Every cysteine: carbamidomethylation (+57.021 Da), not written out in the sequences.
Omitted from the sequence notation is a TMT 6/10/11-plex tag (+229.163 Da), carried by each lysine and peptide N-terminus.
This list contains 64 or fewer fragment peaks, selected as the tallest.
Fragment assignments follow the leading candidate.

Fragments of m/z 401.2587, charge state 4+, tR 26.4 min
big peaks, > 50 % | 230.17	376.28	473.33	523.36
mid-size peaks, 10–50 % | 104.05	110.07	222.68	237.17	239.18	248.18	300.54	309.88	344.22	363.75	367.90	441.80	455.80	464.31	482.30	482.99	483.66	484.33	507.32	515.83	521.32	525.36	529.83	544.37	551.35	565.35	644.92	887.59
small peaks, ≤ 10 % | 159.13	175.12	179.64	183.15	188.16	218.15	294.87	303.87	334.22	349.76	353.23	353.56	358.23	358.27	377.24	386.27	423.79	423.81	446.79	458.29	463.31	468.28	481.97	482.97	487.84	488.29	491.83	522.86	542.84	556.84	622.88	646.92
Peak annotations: 104.05 immonium M, 230.17 tag ion, 237.17 y2 2+, 309.88 b4 3+, 353.56 b5 3+, 363.75 b2-NH3 2+, 376.28 y1, 377.24 b6 3+, 386.27 b1, 455.80 b4-NH3 2+, 464.31 b4 2+, 473.33 y2, 521.32 b5-NH3 2+, 529.83 b5 2+, 544.37 y3, 556.84 b6-NH3 2+, 565.35 b6 2+
Best match: RKPSMAPK [0.95]
Mods: only the fixed ones | Chemical formula: C63[13C]12H131N16[15N]3O16S | Calculated mass: 1601.0056 Da | Matched intensity: 44% | Cleavages seen: 5 of 7 | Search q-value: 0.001 | Species: Mus musculus

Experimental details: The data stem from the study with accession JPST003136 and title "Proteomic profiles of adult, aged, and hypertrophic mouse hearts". Organism(s): Mus musculus. Experimental condition: strain: C57BL/6J; material: heart left ventricle. Proteolysis: trypsin. Instrument = Q Exactive; fragmentation = HCD.